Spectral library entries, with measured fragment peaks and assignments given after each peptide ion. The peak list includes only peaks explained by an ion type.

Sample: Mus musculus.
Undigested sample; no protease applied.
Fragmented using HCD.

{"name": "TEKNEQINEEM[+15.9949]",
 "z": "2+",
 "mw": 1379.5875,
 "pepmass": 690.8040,
 "mzs": [101.0715, 102.0555, 166.0534, 203.1027, 213.0870, 226.0823, 231.0976, 241.0816, 244.0930, 259.0923, 277.0854, 295.0960, 373.1355, 406.1281, 424.1382, 473.2356, 485.2359, 520.1716, 521.1544, 538.1818, 543.7573, 602.2781, 651.2657, 713.3078, 730.3366, 826.3902, 843.4203, 957.4639, 1086.5071, 1215.5480],
 "intensities": [52, 132, 999, 191, 215, 45, 168, 45, 215, 50, 509, 348, 163, 198, 52, 98, 58, 69, 62, 179, 48, 125, 68, 50, 125, 53, 200, 91, 71, 73],
 "ann": ["imm Q", "imm E", "y1", "a2", "b2-18", "internal NE-18", "b2", "internal EE-18", "internal NE", "internal EE", "y2-18", "y2", "internal NEE", "y3-18", "y3", "b4", "internal NEQI", "y4-18", "y4-17", "y4", "b9^2+", "b5", "y5", "b6-17", "b6", "b7-17", "b7", "b8", "b9", "b10"]}
Probability correct: 99%

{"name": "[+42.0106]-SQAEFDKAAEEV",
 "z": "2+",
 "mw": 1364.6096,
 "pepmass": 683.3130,
 "mzs": [102.0556, 118.0867, 120.0812, 130.0502, 173.0923, 183.0767, 200.1033, 201.0873, 229.1187, 231.0978, 240.0982, 241.0821, 244.1295, 247.1291, 258.1088, 259.0928, 272.1243, 301.1509, 311.1353, 312.1193, 329.1460, 330.1299, 358.1612, 391.1981, 400.2196, 401.1673, 424.6935, 440.1782, 458.1887, 462.2351, 463.1828, 605.2573, 646.3413, 761.3682, 901.4060, 908.4370, 919.4165, 990.4538, 1019.4694, 1037.4799, 1108.5172, 1119.4969],
 "intensities": [166, 281, 30, 63, 46, 42, 37, 164, 667, 38, 999, 118, 50, 98, 466, 109, 30, 30, 72, 79, 605, 39, 45, 44, 45, 36, 26, 31, 267, 60, 32, 53, 50, 66, 62, 115, 128, 124, 29, 58, 50, 79],
 "ann": ["a1", "y1", "imm F", "b1", "internal AE-28", "internal AE-18", "internal QA", "internal AE", "y2-18", "internal EE-28", "b2-18", "b2-17", "internal DK", "y2", "b2", "internal EE", "internal AAE", "a3", "b3-18", "b3-17", "b3", "internal AEE", "y3-18", "internal FDK", "internal KAAE", "internal AAEE", "b7^2+", "b4-18", "b4", "internal FDKA", "internal AEFD", "b5", "y6", "y7", "b8-18", "y8", "b8", "b9", "y9-18", "y9", "y10", "b10"]}
Probability correct: 99%